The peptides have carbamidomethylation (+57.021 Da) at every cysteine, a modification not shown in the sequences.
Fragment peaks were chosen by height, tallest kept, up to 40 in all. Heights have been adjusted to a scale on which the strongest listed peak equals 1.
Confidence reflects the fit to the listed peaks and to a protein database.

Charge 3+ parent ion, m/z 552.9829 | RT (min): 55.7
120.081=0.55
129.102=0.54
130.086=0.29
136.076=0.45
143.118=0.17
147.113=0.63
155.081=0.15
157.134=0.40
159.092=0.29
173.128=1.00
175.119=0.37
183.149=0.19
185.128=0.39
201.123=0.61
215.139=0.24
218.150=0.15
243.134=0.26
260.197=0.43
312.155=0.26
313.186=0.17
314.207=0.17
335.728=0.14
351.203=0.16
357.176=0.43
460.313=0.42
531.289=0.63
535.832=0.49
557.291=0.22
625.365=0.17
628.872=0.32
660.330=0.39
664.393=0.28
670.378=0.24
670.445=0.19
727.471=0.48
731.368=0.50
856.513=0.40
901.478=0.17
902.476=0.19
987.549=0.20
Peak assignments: 147.113 = y1 | 260.197 = y2 | 460.313 = y4 | 670.445 = y6 | 335.728 = y6²⁺ | 727.471 = y7 | 856.513 = y8 | 987.549 = y9 | 201.123 = b2 | 314.207 = b3 | 557.291 = b5 | 670.378 = b6 | 129.102 = y1-H2O | 130.086 = y1-NH3 | 173.128 = a2 | 357.176 = internal-LEN
Proposed peptide: TVLENIMEGPITVLK (prob. 0.99)
PTMs: none; Chemical formula: C74H129N17O23S; Calculated mass: 1655.9168 Da; Error: +6.1 ppm; Cleavages seen: 10 of 14; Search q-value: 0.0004; Species: Roseburia intestinalis; Precursor neutral mass: 1655.927 Da; Order not fixed by the main ion series: T1-V2, E4-N5, P10-I11, T12-V13

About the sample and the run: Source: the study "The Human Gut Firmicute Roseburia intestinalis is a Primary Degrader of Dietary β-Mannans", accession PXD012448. The sample analysed here came from Roseburia intestinalis L1-82. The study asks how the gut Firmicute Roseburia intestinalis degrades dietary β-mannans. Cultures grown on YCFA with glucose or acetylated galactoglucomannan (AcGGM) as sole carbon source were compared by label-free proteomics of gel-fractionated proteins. Sample details: strain: L1-82; genome: PRJNA30005; medium: YCFA with 0.5% glucose; time: mid-exponential phase. Proteins were cut into peptides with trypsin. Mass spectrometer Q Exactive, fragmentation HCD.